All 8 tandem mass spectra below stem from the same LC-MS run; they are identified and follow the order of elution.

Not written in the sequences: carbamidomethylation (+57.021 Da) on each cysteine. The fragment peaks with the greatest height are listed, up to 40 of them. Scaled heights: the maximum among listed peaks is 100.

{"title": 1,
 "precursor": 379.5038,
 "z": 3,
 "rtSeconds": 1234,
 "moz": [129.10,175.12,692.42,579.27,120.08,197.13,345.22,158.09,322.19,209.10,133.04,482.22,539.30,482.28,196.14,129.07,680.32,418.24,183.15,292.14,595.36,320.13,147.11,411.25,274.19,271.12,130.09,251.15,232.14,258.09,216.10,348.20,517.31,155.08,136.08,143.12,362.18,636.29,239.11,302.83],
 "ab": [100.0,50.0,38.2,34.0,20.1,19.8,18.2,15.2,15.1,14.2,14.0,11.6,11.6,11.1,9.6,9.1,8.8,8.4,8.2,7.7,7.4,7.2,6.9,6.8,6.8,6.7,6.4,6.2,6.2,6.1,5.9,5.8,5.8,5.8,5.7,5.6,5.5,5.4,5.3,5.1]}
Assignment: M(ox)TAHTPCFR, probability 99%
Modified residues: oxidation on M1
Mass error: -0.6 ppm
Fragment annotation: {"120.08": "Imm-F", "133.04": "Imm-C(cam)", "158.09": "y1-17", "175.12": "y1", "320.13": "b3", "322.19": "y2", "482.22": "y3", "579.27": "y4", "680.32": "y5"}

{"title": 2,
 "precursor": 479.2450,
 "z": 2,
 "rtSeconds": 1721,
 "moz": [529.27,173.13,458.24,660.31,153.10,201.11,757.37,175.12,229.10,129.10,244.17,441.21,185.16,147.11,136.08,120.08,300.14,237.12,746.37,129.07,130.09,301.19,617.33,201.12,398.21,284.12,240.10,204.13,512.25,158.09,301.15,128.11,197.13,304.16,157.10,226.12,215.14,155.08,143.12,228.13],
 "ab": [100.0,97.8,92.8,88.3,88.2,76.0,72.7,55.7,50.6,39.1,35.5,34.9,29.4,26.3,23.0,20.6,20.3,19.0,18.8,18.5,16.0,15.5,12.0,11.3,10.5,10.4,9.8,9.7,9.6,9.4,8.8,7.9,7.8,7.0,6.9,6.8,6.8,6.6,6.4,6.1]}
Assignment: SIPMAPGER, probability 99%
Modified residues: none
Mass error: +0.5 ppm
Fragment annotation: {"155.08": "PG internal", "158.09": "y1-17", "173.13": "a2", "175.12": "y1", "201.11": "PM-28 internal", "201.12": "b2", "226.12": "APG internal", "229.10": "PM internal", "284.12": "PGE internal", "300.14": "PMA internal", "304.16": "y2", "441.21": "y4-17", "458.24": "y4", "512.25": "y5-17", "529.27": "y5", "660.31": "y6", "757.37": "y7"}

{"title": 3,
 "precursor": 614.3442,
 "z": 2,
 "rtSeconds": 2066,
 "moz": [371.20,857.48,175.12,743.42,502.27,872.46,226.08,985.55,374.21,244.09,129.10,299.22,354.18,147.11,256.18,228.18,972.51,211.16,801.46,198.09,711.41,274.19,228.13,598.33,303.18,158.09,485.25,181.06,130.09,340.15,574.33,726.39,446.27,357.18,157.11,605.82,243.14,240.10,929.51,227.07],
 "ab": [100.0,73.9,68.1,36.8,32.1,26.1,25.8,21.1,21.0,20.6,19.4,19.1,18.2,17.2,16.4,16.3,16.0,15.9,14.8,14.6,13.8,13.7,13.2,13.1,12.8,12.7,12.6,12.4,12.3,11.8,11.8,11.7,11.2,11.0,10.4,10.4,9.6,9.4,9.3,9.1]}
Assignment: LGQQNLQGTLR, probability 99%
Modified residues: none
Mass error: +0.6 ppm
Fragment annotation: {"157.11": "y1-18", "158.09": "y1-17", "175.12": "y1", "446.27": "y4", "574.33": "y5", "605.82": "p-17^2", "801.46": "y7", "929.51": "y8"}
Probable co-eluting peptide: QDLEQLQAGAR/2 at m/z 614.82, with b2 244.09, y3 303.18, b3 357.18, y4 374.21, y5 502.27, y7 743.42, y8 872.46, y9 985.55

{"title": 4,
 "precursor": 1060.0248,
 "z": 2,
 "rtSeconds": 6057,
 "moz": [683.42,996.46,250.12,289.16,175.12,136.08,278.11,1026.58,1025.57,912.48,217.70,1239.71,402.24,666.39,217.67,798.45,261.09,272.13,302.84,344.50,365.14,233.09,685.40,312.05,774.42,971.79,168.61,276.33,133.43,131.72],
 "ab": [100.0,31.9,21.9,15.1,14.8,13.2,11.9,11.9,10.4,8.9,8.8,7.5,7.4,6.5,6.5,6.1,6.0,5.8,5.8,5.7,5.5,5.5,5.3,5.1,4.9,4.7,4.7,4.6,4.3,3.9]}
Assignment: NYSSGGEGGATLINDPALINR, probability 99%
Modified residues: none
Mass error: +0.4 ppm
Fragment annotation: {"136.08": "Imm-Y", "175.12": "y1", "250.12": "a2", "261.09": "b2-17", "272.13": "y2-17", "278.11": "b2", "289.16": "y2", "365.14": "b3", "402.24": "y3", "666.39": "y6-17", "683.42": "y6", "798.45": "y7", "912.48": "y8", "1025.57": "y9", "1026.58": "y9 iso1", "1239.71": "y11"}

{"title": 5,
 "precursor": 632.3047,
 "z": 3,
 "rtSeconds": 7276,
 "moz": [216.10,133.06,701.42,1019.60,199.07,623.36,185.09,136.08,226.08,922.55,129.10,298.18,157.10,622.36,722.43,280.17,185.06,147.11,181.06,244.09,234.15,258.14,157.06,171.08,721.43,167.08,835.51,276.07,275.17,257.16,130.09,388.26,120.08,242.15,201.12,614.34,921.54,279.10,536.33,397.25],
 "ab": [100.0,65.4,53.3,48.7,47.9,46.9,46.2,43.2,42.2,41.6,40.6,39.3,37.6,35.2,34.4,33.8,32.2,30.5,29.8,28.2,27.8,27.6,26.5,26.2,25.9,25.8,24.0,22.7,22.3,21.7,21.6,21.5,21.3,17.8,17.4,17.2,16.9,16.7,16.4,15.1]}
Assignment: DCNYDYLLHPAVSISK, probability 90%
Modified residues: only the fixed ones
Mass error: -0.4 ppm
Fragment annotation: {"129.10": "y1-18", "130.09": "y1-17", "136.08": "Imm-Y", "147.11": "y1", "234.15": "y2", "276.07": "b2", "701.42": "y7"}
Probable co-eluting peptide: NEPSLVSFLQK/2 at m/z 631.34, with b2 244.09, y2 275.17, y3 388.26, y5 622.36, y6 721.43, y8 921.54

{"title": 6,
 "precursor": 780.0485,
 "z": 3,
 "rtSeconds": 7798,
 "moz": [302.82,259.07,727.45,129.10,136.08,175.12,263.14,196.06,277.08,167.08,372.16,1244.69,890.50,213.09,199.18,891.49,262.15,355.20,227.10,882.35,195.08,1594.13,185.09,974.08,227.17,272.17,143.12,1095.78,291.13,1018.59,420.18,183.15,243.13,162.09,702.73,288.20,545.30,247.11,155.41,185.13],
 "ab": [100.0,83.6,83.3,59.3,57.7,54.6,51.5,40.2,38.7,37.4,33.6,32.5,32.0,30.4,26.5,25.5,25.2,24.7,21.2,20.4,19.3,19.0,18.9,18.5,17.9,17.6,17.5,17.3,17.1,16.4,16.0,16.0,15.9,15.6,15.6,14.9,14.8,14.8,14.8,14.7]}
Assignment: EM(ox)LLEAM(ox)EDPEKYPQLTIR, probability 90%
Modified residues: oxidation on M2 and oxidation on M7
Mass error: +0.2 ppm
Fragment annotation: {"136.08": "Imm-Y", "175.12": "y1", "213.09": "b2-64", "259.07": "b2-18", "277.08": "b2", "288.20": "y2", "355.20": "PEK internal", "372.16": "b3-18", "727.45": "y6", "890.50": "y7", "1018.59": "y8", "1244.69": "y10"}

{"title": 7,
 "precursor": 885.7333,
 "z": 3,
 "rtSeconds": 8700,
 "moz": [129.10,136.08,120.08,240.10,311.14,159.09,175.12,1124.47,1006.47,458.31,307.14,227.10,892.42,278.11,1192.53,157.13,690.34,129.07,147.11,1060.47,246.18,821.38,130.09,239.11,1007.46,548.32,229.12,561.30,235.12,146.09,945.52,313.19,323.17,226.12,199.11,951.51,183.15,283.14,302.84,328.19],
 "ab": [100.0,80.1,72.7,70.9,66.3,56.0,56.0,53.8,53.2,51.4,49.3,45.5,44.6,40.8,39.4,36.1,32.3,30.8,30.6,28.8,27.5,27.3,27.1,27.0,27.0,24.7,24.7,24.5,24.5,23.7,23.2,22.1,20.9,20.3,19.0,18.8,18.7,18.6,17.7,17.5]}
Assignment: REM(ox)NIADYDPELWNAMEGEVTR, probability 90%
Modified residues: oxidation on M3
Mass error: +1.5 ppm
Fragment annotation: {"136.08": "Imm-Y", "159.09": "Imm-W", "175.12": "y1", "561.30": "y5", "690.34": "y6", "821.38": "y7", "892.42": "y8", "1006.47": "y9", "1060.47": "b9-64", "1124.47": "b9", "1192.53": "y10"}

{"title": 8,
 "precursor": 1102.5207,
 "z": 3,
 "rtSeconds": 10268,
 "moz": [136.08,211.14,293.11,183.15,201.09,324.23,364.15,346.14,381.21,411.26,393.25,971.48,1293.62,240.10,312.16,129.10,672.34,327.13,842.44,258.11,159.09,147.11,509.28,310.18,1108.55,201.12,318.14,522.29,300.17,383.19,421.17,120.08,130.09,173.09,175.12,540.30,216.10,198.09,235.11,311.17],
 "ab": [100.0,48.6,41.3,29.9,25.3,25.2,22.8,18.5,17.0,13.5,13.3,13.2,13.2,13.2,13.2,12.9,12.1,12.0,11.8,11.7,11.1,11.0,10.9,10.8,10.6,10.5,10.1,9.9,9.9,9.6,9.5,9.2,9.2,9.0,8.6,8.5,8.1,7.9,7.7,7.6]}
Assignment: EAYEQSLPLLSEFSTWMGQHEGLYQAYK, probability 90%
Modified residues: none
Mass error: +0.5 ppm
Fragment annotation: {"120.08": "Imm-F", "129.10": "y1-18", "130.09": "y1-17", "136.08": "Imm-Y", "147.11": "y1", "159.09": "Imm-W", "173.09": "a2", "183.15": "LP-28 internal", "198.09": "QS-18 internal", "201.09": "b2", "201.12": "SL internal", "211.14": "LP internal", "216.10": "QS internal", "235.11": "AY internal", "240.10": "EQ-18 internal", "258.11": "EQ internal", "293.11": "YE internal", "310.18": "y2", "324.23": "LPL internal", "346.14": "b3-18", "364.15": "b3", "381.21": "y3", "411.26": "SLPL internal", "421.17": "YEQ internal", "509.28": "y4", "540.30": "PLLSE internal", "672.34": "y5", "842.44": "y7", "971.48": "y8", "1108.55": "y9", "1293.62": "y11"}

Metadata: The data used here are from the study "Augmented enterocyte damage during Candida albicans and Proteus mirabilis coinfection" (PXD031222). Species listed for the study: Candida albicans and Proteus mirabilis HI4320. Experimental condition: strain: HI4320; medium: KBM cell culture medium; treatment: none (unconditioned medium); time: 5 h. Digestion of the proteins employed trypsin. What were the spectra measured on? Q Exactive HF.